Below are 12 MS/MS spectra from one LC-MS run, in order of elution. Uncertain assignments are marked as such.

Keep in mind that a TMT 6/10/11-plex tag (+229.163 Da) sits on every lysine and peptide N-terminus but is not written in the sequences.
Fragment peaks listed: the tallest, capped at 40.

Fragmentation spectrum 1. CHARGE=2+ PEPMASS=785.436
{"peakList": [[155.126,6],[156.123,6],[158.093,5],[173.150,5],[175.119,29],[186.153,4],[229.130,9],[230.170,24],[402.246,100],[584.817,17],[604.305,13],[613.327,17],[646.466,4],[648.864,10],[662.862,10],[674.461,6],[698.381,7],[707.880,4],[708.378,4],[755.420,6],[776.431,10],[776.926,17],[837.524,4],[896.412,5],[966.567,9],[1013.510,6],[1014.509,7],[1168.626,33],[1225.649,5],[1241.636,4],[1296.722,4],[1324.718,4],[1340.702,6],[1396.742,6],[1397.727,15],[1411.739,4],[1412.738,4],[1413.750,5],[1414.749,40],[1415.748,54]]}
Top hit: SKYESDGVAR 0.99
Calculated mass: 1568.8564 Da
Explained intensity: 63%
Identified fragments: 158.093 is y1-NH3 | 175.119 is y1 | 229.130 is y2-NH3 | 230.170 is whole tag | 402.246 is y4 | 584.817 is b6++ | 604.305 is y6 | 613.327 is b7++ | 646.466 is a2 | 662.862 is b8++ | 674.461 is b2 | 698.381 is b9++ | 776.431 is precursor-H2O++ | 776.926 is precursor-NH3++ | 837.524 is b3 | 896.412 is y8 | 966.567 is b4 | 1168.626 is b6 | 1225.649 is b7 | 1296.722 is a8 | 1324.718 is b8

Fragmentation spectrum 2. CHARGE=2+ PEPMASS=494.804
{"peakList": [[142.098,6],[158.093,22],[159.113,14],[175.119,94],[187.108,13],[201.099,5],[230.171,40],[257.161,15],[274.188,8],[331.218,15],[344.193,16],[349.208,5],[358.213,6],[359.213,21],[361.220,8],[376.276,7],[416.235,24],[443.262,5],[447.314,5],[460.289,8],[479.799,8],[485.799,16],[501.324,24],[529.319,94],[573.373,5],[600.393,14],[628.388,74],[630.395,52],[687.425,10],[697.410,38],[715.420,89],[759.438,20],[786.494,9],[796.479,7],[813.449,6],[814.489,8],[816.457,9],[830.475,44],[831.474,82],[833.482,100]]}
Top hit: EGLVSVR 0.98
Calculated mass: 987.5916 Da
Explained intensity: 71%
Identified fragments: 158.093 is y1-NH3 | 159.113 is int. VS-CO | 175.119 is y1 | 187.108 is int. VS | 230.171 is whole tag | 257.161 is y2-NH3 | 274.188 is y2 | 331.218 is a1 | 344.193 is y3-NH3 | 359.213 is b1 | 361.220 is y3 | 416.235 is b2 | 443.262 is y4-NH3 | 460.289 is y4 | 485.799 is precursor-H2O++ | 501.324 is a3 | 529.319 is b3 | 573.373 is y5 | 600.393 is a4 | 628.388 is b4 | 630.395 is y6 | 687.425 is a5 | 697.410 is b5-H2O | 715.420 is b5 | 786.494 is a6 | 796.479 is b6-H2O | 814.489 is b6

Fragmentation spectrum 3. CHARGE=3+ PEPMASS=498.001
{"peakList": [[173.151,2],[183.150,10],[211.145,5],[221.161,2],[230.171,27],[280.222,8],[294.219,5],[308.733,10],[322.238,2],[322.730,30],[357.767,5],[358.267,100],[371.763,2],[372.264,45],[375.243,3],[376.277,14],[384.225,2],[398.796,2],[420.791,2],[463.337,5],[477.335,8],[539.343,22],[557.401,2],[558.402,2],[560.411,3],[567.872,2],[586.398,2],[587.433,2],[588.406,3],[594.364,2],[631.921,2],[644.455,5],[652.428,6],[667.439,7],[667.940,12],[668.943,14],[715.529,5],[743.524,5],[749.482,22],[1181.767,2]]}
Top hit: KGVPLYK 0.99
Calculated mass: 1490.9793 Da
Explained intensity: 77%
Identified fragments: 183.150 is int. PL-CO | 211.145 is int. PL | 230.171 is whole tag | 294.219 is b1++ | 322.730 is b2++ | 358.267 is y1-H2O | 372.264 is b3++ | 375.243 is y4++ | 376.277 is y1 | 420.791 is b4++ | 477.335 is b5++ | 539.343 is y2 | 587.433 is b1 | 644.455 is b2 | 652.428 is y3 | 715.529 is a3 | 743.524 is b3 | 749.482 is y4

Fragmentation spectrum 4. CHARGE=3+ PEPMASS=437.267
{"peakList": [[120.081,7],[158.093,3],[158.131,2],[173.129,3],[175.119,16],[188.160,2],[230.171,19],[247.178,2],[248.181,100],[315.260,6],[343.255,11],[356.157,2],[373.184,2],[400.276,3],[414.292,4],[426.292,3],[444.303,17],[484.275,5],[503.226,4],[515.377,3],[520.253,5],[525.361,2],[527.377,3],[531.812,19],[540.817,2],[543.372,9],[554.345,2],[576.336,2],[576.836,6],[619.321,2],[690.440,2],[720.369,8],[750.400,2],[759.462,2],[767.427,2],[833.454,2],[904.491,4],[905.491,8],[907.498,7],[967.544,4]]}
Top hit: LTVDALRHR 0.45
Identified fragments: 158.093 is y1-NH3 | 175.119 is y1 | 230.171 is whole tag | 315.260 is a1 | 343.255 is b1 | 426.292 is b2-H2O | 444.303 is b2 | 484.275 is y8++ | 515.377 is a3 | 525.361 is b3-H2O | 543.372 is b3 | 750.400 is y6-NH3 | 767.427 is y6 | 967.544 is y8

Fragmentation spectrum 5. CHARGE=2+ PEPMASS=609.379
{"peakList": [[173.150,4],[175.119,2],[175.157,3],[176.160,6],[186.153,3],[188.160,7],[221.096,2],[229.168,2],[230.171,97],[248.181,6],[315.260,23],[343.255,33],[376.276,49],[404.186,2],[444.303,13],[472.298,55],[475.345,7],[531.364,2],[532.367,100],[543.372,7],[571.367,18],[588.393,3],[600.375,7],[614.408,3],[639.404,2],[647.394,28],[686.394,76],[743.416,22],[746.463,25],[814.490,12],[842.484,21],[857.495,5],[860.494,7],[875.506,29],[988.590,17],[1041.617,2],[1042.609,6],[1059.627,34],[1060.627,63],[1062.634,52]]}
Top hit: LEVDGVK 0.90
Calculated mass: 1216.7433 Da
Explained intensity: 73%
Identified fragments: 230.171 is whole tag | 315.260 is a1 | 343.255 is b1 | 376.276 is y1 | 444.303 is a2 | 472.298 is b2 | 475.345 is y2 | 532.367 is y3 | 543.372 is a3 | 571.367 is b3 | 600.375 is precursor-H2O++ | 647.394 is y4 | 686.394 is b4 | 743.416 is b5 | 746.463 is y5 | 814.490 is a6 | 842.484 is b6 | 857.495 is y6-H2O | 875.506 is y6

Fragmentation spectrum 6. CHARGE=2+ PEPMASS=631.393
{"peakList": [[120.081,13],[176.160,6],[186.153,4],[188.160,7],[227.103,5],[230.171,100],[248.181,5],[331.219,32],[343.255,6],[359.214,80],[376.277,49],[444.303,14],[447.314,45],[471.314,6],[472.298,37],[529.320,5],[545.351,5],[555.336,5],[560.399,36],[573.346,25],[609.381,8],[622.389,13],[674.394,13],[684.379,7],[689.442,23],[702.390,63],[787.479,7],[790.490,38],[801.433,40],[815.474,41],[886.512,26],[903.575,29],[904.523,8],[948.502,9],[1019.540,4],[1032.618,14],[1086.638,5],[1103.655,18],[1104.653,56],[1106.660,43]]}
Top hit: ELTELAK 0.85; or EITELAK 0.10
The I/L forms fit the peaks equally well.
Calculated mass: 1260.7695 Da
Explained intensity: 72%
Identified fragments for the first candidate: 230.171 is whole tag | 331.219 is a1 | 359.214 is b1 | 376.277 is y1 | 444.303 is a2 | 447.314 is y2 | 472.298 is b2 | 545.351 is a3 | 555.336 is b3-H2O | 560.399 is y3 | 573.346 is b3 | 622.389 is precursor-H2O++ | 674.394 is a4 | 684.379 is b4-H2O | 689.442 is y4 | 702.390 is b4 | 787.479 is a5 | 790.490 is y5 | 815.474 is b5 | 886.512 is b6 | 903.575 is y6

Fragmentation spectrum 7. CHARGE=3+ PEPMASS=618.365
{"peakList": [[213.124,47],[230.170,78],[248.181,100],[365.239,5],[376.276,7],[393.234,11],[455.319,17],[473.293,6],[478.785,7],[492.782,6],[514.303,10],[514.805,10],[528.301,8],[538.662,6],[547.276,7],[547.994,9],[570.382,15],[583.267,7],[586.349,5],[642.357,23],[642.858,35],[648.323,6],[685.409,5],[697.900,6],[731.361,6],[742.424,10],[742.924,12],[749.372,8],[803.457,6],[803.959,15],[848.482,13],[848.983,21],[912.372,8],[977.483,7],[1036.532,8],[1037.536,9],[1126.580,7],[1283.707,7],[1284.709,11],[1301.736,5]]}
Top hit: TPAVLSADLRLNTPR 0.60
Identified fragments: 230.170 is whole tag | 492.782 is y8++ | 528.301 is y9++

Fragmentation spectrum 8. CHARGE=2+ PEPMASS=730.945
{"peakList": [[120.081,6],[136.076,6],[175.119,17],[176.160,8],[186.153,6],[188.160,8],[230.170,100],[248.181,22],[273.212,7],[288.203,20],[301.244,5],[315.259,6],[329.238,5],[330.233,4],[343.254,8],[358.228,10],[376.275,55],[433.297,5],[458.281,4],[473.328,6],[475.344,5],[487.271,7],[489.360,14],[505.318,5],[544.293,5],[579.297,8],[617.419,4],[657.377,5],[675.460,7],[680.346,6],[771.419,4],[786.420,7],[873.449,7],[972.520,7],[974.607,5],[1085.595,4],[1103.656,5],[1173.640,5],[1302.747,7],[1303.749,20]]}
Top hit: TQTPESVLK 0.55
Identified fragments: 230.170 is whole tag | 376.275 is y1 | 489.360 is y2 | 657.377 is b4 | 675.460 is y4 | 786.420 is b5 | 873.449 is b6 | 972.520 is b7 | 1085.595 is b8

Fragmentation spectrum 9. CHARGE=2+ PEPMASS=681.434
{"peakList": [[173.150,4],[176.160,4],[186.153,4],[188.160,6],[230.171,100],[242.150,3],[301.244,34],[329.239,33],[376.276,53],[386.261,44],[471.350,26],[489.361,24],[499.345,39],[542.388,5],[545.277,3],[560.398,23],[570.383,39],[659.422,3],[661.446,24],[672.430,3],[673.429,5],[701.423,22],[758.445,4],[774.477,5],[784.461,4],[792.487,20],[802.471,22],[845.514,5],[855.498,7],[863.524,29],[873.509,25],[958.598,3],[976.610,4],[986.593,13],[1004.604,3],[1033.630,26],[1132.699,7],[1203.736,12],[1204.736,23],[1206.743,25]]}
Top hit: VGIAMTAIK 0.99
Calculated mass: 1360.8518 Da
Explained intensity: 87%
Identified fragments: 230.171 is whole tag | 242.150 is int. GIA | 301.244 is a1 | 329.239 is b1 | 376.276 is y1 | 386.261 is b2 | 471.350 is a3 | 489.361 is y2 | 499.345 is b3 | 542.388 is y3-H2O | 560.398 is y3 | 570.383 is b4 | 661.446 is y4 | 672.430 is precursor-H2O++ | 673.429 is a5 | 701.423 is b5 | 774.477 is y5-H2O | 784.461 is b6-H2O | 792.487 is y5 | 802.471 is b6 | 845.514 is y6-H2O | 855.498 is b7-H2O | 863.524 is y6 | 873.509 is b7 | 958.598 is y7-H2O | 976.610 is y7 | 986.593 is b8 | 1033.630 is y8

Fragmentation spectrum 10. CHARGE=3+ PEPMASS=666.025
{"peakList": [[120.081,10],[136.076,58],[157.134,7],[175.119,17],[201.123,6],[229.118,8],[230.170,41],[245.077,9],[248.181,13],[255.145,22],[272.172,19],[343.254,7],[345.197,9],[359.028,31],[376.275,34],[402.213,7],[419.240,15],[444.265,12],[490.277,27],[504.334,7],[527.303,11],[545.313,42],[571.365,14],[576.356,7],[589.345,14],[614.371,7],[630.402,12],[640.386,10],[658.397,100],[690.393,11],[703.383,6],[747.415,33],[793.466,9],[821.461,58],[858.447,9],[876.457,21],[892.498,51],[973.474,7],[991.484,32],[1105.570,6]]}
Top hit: DVTLYAIDEGTVAFPR 0.99
Calculated mass: 1995.0516 Da
Explained intensity: 83%
Identified fragments: 120.081 is immonium F | 136.076 is immonium Y | 175.119 is y1 | 201.123 is int. VT | 229.118 is int. ID | 230.170 is whole tag | 245.077 is int. DE | 255.145 is y2-NH3 | 272.172 is y2 | 345.197 is b1 | 402.213 is y3-NH3 | 419.240 is y3 | 444.265 is b2 | 490.277 is y4 | 527.303 is b3-H2O | 545.313 is b3 | 589.345 is y5 | 630.402 is a4 | 640.386 is b4-H2O | 658.397 is b4 | 690.393 is y6 | 747.415 is y7 | 793.466 is a5 | 821.461 is b5 | 858.447 is y8-H2O | 876.457 is y8 | 892.498 is b6 | 973.474 is y9-H2O | 991.484 is y9

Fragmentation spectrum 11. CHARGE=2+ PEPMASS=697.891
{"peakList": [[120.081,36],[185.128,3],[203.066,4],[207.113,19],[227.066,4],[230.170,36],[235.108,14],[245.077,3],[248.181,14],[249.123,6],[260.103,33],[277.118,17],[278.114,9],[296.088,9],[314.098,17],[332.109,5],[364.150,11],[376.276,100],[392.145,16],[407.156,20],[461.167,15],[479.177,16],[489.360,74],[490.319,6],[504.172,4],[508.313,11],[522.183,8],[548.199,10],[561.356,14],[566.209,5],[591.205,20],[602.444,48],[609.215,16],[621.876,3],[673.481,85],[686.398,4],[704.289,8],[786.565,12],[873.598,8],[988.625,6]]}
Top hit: none found

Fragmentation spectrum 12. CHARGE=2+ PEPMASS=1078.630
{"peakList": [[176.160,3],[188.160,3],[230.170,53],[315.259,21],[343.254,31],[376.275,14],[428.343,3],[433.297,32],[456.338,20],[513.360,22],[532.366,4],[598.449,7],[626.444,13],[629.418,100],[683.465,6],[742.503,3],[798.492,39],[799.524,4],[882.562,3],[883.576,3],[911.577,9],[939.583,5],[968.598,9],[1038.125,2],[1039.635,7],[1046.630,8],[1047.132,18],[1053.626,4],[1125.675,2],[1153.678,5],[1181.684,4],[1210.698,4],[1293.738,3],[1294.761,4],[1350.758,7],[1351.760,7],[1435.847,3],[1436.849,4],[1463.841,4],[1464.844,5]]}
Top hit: ILGLGDLGANGM(+15.99)GIPVGK 0.99
Calculated mass: 2155.2441 Da
Explained intensity: 97%
Identified fragments: 230.170 is whole tag | 315.259 is a1 | 343.254 is b1 | 376.275 is y1 | 428.343 is a2 | 433.297 is y2 | 456.338 is b2 | 513.360 is b3 | 532.366 is y3 | 598.449 is a4 | 626.444 is b4 | 629.418 is y4 | 683.465 is b5 | 742.503 is y5 | 798.492 is b6 | 799.524 is y6 | 882.562 is y7-CH4SO | 883.576 is a7 | 911.577 is b7 | 939.583 is y8-CH4SO | 968.598 is b8 | 1039.635 is b9 | 1046.630 is precursor-CH4SO++ | 1047.132 is precursor-CH4SO++ M+1 | 1053.626 is y9-CH4SO | 1125.675 is a10 | 1153.678 is b10 | 1181.684 is y11-CH4SO | 1210.698 is b11 | 1293.738 is b12-CH4SO | 1294.761 is y12-CH4SO | 1350.758 is b13-CH4SO | 1351.760 is b13-CH4SO M+1 | 1463.841 is b14-CH4SO | 1464.844 is b14-CH4SO M+1

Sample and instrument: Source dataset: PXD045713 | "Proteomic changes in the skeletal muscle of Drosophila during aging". Organism(s): Drosophila melanogaster. Recorded for this sample: run type: fraction series; strain: w1118; material: thorax (skeletal muscle), male; mixed conditions: age 1 week and 8 weeks; fraction: 15. Protein digestion was performed with trypsin. Acquired on Orbitrap Fusion with HCD.